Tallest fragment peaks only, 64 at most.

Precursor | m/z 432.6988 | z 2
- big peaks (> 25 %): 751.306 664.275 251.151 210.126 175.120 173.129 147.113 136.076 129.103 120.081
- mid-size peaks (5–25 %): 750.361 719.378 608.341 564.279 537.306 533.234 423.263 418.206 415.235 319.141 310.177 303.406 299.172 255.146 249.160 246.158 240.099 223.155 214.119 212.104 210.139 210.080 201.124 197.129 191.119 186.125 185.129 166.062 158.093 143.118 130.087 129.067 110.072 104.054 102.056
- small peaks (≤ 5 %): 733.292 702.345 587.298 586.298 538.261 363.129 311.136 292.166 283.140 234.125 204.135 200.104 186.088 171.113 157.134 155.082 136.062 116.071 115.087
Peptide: ISMDNER [98%]
Modified residues: none | Calculated monoisotopic mass: 863.3807 Da | Precursor error: +2.7 ppm | Explained intensity: 34% | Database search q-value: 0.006 | Measured neutral mass: 863.383 Da | Stretches of unproven order: N5-E6
Identified fragments: 175.120 [y1] | 418.206 [y3] | 533.234 [y4] | 664.275 [y5] | 751.306 [y6] | 201.124 [b2] | 158.093 [y1-NH3] | 733.292 [y6-H2O] | 173.129 [a2] | 102.056 [imm(E)] | 104.054 [imm(M)]

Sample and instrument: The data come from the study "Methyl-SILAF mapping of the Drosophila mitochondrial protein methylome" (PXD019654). Species: Drosophila melanogaster. Proteolysis was carried out with trypsin. Which fragmentation method? HCD.